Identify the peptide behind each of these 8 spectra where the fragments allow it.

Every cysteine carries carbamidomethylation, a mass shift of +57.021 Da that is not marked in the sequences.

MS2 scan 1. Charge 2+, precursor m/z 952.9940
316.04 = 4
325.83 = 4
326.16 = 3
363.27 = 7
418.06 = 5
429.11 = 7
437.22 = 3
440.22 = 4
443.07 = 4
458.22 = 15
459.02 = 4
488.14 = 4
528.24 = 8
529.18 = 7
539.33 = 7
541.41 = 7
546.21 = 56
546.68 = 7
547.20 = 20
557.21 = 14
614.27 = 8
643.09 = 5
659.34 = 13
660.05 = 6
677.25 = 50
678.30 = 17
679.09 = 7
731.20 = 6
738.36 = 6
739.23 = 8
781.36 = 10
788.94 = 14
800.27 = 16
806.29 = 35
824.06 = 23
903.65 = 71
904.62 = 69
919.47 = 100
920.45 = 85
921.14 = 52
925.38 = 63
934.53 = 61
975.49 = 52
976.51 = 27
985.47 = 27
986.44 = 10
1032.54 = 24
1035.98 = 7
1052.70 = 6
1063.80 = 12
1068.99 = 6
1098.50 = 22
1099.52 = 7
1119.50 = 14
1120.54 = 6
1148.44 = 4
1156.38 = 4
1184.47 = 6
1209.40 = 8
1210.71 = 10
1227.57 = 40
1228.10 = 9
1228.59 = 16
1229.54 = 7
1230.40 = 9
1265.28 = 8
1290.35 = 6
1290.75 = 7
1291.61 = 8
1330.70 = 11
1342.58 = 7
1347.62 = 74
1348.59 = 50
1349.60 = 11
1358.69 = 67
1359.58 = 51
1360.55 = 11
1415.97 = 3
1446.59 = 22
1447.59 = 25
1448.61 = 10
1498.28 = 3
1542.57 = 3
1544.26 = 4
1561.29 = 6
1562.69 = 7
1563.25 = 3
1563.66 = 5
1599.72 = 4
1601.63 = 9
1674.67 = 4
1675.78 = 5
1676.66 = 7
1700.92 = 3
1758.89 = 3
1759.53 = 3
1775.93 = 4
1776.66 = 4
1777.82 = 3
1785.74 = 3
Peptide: KTLDVGGNSILEMPSGTGK via the M+1 peak [near certain]
Bond coverage: 15 of 18; Measured neutral mass: 1903.973 Da (M+1 peak)
Peak annotations: y9 919.47 | y14 1347.62 | b13 1358.69 | y6 546.21 | b13 M+1 1359.58 | y14 M+1 1348.59 | y7 677.25 | b12 1227.57 | y8 806.29 | b10 985.47 | y15 M+1 1447.59 | y10 1032.54 | y15 1446.59 | b11 1098.50 | y7 M+1 678.30 | b16^2 800.27 | b4 458.22 | y11 1119.50 | b5 557.21 | y7-H2O 659.34 | a13 or y14-NH3 1330.70 | b10 M+1 986.44 | y16^2 781.36 | y6-H2O 528.24 | b6 614.27 | b11 M+1 1099.52 | b5-H2O 539.33 | y11 M+1 1120.54 | y17 M+1 1675.78 | b16 1599.72 | b4-H2O 440.22 | y17 1674.67 | y18 1775.93 | b4 M+1 459.02 | b15 1542.57 | b3-NH3 326.16 | b17 1700.92

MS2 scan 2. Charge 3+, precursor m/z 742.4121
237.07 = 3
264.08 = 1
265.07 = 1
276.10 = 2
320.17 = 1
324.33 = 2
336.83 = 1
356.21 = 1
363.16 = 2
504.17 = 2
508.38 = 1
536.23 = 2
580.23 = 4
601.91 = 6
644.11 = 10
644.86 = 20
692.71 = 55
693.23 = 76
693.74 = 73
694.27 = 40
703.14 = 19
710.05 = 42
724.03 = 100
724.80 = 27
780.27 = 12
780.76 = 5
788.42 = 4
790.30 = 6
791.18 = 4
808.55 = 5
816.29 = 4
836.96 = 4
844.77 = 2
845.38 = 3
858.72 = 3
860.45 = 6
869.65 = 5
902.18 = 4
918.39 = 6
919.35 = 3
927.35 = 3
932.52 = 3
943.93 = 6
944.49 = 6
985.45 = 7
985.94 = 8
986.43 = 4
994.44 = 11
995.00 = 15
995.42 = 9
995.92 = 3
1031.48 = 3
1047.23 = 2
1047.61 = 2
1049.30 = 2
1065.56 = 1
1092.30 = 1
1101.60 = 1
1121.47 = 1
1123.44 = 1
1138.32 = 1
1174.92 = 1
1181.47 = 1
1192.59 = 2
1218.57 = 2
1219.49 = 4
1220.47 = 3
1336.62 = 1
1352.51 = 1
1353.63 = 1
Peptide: VHTVVLSTIDKLQATPASSEK via the M+1 peak [near certain]
Bond coverage: 8 of 20; Measured neutral mass: 2224.214 Da (M+1 peak)
Peak annotations: b20^3 693.74 | y20-H2O^3 703.14 | y19^2 995.00 | y15-NH3^2 780.27 | y8 790.30 | y18^2 943.93 | y9 918.39 | y11^2 580.23 | y15^2 788.42 | y9 M+1 919.35 | y10 1031.48 | b9-H2O 932.52 | b2 237.07 | b10 1065.56

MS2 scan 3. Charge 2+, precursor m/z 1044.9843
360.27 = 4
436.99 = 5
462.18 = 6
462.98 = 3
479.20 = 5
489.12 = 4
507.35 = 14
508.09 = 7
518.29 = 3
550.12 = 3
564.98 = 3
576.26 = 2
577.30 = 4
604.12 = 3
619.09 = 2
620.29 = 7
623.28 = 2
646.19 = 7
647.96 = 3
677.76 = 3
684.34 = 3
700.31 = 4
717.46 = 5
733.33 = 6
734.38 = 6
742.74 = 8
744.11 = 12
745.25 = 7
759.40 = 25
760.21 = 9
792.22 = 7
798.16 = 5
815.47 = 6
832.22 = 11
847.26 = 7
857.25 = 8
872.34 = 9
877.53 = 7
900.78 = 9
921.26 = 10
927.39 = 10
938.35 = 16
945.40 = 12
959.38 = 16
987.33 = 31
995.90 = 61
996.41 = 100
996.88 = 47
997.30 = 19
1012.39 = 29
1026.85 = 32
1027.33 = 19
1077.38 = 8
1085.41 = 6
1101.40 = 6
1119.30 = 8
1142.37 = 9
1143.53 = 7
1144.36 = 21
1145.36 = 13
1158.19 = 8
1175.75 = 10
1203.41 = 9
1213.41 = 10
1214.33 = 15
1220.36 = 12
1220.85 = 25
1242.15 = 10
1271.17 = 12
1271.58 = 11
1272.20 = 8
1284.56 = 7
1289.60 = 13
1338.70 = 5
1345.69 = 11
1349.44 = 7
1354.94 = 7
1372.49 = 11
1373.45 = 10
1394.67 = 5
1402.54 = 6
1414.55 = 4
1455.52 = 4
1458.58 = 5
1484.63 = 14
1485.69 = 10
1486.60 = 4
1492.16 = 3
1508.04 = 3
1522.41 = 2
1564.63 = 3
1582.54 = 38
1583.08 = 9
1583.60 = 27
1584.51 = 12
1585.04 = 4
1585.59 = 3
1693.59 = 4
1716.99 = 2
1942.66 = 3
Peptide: LTYEPIDLSSILS(+79.97)DGEEK [near certain]
Bond coverage: 10 of 17; Measured neutral mass: 2087.954 Da
Peak annotations: prec-H3PO4^2 996.41 | y14 1582.54 | y7-H3PO4 759.40 | y10 1144.36 | y9-H3PO4 959.38 | y16^2 938.35 | y14-H3PO4 1484.63 | y10 M+1 1145.36 | b8 945.40 | y6 744.11 | y12 1372.49 | b7 832.22 | b12 1345.69 | y12 M+1 1373.45 | b8-H2O 927.39 | y8-H3PO4 872.34 | y7-H3PO4 M+1 760.21 | y14-H3PO4^2 742.74 | y7 857.25 | y6-H3PO4 646.19 | y6 M+1 745.25 | b10-H2O 1101.40 | y4 462.18 | a4 479.20 | b13-H3PO4 1414.55 | b4-H2O 489.12 | y15-H2O 1693.59 | b17 1942.66 | b5 604.12 | y14-H2O 1564.63 | a5 576.26

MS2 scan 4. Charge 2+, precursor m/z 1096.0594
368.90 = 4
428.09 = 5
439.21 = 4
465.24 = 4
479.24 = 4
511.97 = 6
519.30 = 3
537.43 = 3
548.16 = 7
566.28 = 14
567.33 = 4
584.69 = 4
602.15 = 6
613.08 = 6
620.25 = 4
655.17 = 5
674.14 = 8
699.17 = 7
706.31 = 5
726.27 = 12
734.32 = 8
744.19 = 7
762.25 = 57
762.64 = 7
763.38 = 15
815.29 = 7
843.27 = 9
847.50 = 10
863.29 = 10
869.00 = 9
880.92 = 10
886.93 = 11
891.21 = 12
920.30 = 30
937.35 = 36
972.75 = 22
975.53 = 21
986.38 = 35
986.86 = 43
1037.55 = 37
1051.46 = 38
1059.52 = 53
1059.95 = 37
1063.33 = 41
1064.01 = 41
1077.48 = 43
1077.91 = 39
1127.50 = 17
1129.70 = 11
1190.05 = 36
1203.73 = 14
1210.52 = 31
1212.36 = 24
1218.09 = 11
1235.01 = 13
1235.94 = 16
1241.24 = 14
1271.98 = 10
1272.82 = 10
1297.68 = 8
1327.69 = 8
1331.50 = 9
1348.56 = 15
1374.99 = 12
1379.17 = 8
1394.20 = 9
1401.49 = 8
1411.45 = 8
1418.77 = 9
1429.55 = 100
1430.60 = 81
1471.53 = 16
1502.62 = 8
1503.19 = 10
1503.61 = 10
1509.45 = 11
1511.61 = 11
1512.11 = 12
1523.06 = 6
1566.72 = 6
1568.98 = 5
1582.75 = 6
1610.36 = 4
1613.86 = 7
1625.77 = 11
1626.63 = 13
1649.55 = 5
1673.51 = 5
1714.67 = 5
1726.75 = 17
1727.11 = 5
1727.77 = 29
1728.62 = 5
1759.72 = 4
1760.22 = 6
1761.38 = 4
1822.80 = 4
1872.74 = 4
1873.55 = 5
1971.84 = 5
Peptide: no peptide assigned
Measured neutral mass: 2190.104 Da

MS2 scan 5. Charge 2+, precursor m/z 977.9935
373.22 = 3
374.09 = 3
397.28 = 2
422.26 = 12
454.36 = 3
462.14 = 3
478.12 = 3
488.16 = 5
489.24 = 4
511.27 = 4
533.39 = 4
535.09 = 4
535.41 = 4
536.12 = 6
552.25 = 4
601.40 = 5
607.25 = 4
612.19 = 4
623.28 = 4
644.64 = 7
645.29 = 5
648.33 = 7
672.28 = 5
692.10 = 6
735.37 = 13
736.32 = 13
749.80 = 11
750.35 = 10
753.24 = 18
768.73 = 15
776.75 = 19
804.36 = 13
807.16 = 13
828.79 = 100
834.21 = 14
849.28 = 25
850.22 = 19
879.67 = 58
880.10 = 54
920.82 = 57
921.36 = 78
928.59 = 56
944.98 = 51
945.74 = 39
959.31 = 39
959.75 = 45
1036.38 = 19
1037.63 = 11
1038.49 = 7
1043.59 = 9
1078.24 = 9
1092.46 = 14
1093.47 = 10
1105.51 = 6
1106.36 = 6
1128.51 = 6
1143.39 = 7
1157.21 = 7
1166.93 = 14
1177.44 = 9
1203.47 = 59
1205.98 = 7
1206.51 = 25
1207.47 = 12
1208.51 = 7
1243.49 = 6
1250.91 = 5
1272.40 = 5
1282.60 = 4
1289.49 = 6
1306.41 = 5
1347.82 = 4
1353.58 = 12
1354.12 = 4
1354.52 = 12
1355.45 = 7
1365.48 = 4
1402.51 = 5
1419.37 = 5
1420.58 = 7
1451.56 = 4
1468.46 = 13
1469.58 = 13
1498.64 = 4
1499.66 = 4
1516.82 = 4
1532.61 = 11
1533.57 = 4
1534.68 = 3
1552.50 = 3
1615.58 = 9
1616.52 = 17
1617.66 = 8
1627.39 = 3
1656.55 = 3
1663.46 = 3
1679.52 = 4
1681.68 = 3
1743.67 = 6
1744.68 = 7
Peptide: IPQFDFNNENSLLFQK via the M+1 peak [very likely]
Bond coverage: 13 of 15; Measured neutral mass: 1953.972 Da (M+1 peak)
Peak annotations: y15^2 921.36 | b8-NH3 959.31 | y7 849.28 | y10 1206.51 | a7 834.21 | y9 1092.46 | y12 1468.46 | y12 M+1 1469.58 | y6 735.37 | y10 M+1 1207.47 | y3 422.26 | y11 1353.58 | b13 1532.61 | y9 M+1 1093.47 | y13 1615.58 | y14 M+1 1744.68 | y5 648.33 | y14 1743.67 | b9 1105.51 | b11-NH3 1289.49 | b12-NH3 1402.51 | b11 1306.41 | b12 1419.37 | b14 1679.52 | y4 535.09 | y12-NH3 1451.56 | b13 M+1 1533.57

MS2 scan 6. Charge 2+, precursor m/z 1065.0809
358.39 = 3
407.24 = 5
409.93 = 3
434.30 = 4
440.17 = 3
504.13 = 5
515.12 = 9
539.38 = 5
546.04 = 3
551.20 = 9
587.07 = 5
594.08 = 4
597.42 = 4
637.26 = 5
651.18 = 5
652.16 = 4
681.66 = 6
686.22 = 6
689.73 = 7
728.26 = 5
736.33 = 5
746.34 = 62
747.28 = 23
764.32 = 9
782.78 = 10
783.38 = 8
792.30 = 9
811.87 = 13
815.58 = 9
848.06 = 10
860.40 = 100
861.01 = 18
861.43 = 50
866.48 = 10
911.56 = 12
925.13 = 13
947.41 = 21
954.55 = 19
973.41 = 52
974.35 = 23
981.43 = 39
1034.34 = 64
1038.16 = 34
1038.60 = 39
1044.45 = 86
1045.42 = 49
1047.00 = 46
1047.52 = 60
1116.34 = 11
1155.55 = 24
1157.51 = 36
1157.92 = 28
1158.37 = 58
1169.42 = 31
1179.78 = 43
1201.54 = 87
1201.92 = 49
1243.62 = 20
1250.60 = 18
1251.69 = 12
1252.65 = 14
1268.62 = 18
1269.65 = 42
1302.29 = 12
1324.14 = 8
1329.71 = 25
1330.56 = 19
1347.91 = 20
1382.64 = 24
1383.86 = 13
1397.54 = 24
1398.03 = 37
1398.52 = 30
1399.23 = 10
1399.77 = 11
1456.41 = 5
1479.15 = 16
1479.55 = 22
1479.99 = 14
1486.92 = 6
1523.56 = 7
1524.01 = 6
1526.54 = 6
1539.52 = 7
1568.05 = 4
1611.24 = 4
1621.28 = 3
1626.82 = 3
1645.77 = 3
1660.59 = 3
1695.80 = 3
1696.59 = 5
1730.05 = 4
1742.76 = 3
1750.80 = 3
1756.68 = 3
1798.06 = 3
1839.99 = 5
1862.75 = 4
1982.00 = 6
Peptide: ENLESILTALALNPTNSVTK via the M+1 peak [near certain]
Bond coverage: 8 of 19; Measured neutral mass: 2128.147 Da (M+1 peak)
Peak annotations: y8 860.40 | y10 1044.45 | y7 746.34 | y9 973.41 | y10 M+1 1045.42 | y11 1157.51 | y13 1329.71 | b11 1155.55 | b13 1382.64 | y7 M+1 747.28 | y9 M+1 974.35 | b9-NH3 954.55 | y13 M+1 1330.56 | b12 1268.62 | b12-H2O 1250.60 | b12-H2O M+1 1251.69 | b6 686.22 | y7-H2O 728.26 | y4 434.30

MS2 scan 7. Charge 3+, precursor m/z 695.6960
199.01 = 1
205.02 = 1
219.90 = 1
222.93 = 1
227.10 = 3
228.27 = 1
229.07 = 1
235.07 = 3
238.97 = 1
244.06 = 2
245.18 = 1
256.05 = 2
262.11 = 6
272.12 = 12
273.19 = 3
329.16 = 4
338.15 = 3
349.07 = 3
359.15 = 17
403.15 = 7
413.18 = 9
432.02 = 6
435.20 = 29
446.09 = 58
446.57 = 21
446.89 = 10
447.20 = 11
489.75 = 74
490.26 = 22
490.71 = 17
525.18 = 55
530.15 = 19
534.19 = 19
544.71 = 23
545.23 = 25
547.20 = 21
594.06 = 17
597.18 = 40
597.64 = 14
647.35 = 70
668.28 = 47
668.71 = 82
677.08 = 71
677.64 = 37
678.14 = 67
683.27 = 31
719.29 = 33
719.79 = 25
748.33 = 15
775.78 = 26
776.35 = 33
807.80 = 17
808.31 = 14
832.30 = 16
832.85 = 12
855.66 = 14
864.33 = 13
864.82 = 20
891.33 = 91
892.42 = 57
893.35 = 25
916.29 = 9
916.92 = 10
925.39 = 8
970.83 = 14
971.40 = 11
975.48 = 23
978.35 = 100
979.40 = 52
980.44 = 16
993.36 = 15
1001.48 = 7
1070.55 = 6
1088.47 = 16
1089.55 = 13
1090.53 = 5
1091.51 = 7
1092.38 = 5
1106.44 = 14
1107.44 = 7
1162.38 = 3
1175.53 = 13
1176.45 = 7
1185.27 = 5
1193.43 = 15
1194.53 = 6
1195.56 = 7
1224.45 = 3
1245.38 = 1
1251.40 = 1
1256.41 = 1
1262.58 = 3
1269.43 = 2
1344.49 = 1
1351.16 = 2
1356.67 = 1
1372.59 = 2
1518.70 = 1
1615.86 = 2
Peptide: FSSVIITSGTISPLDMYPR via the M+1 peak [near certain]
Bond coverage: 11 of 18; Measured neutral mass: 2084.066 Da (M+1 peak)
Peak annotations: y8 978.35 | y7 891.33 | y12^2 668.71 | y8^2 489.75 | b6 647.35 | y8 M+1 979.40 | y13^2 719.29 | y14^2 776.35 | y3 435.20 | b11-H2O^2 544.71 | b10-H2O 975.48 | b9^2 or y7^2 446.57 | b5 534.19 | y15^2 832.30 | b10 993.36 | b7 748.33 | b12^2 597.64 | b11 1106.44 | y10-NH3 or b12-H2O 1175.53 | y2 272.12 | y17-NH3^2 or y17-H2O^2 916.92 | y17^2 925.39 | b4-H2O 403.15 | y9 1091.51 | b11 M+1 1107.44 | y9 M+1 1092.38 | b2 235.07 | b15 1518.70

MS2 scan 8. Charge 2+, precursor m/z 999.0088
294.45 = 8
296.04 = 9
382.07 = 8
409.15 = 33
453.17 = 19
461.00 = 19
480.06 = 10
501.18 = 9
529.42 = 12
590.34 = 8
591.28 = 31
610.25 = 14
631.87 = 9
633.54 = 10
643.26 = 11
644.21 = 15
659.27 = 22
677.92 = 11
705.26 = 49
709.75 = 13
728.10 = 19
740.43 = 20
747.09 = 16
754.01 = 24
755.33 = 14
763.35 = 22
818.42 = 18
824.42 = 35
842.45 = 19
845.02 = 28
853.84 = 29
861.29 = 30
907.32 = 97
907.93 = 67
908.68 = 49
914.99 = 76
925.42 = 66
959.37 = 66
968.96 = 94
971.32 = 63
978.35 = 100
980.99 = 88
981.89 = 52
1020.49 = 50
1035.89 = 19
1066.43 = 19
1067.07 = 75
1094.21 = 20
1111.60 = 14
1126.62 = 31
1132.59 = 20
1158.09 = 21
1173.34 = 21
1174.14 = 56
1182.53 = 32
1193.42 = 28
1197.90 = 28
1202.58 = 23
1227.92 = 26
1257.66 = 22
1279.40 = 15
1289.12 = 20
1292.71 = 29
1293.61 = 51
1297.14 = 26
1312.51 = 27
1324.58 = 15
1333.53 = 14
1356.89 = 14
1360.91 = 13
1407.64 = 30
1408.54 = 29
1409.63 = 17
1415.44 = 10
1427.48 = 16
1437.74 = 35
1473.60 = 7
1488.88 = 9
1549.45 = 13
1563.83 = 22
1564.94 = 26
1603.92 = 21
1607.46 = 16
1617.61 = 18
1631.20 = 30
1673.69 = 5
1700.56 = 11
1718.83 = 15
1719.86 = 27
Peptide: TYGISDDIISQVDPITLF [toss-up]
Measured neutral mass: 1996.003 Da
Peak annotations: b9 978.35 | y6 705.26 | b13 1407.64 | b12 1292.71 | b13 M+1 1408.54 | b11 1193.42 | y10 1132.59 | b15 1617.61 | b16 1718.83 | y5 590.34

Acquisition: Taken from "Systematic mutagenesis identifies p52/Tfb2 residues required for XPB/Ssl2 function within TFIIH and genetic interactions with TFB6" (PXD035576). organism=Saccharomyces cerevisiae. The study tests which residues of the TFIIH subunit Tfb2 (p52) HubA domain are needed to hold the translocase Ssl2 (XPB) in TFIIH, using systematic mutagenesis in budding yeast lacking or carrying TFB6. Protease for the digest: trypsin. Measured on Orbitrap Eclipse. Fragment masses are of low resolution, good to about 0.5 m/z.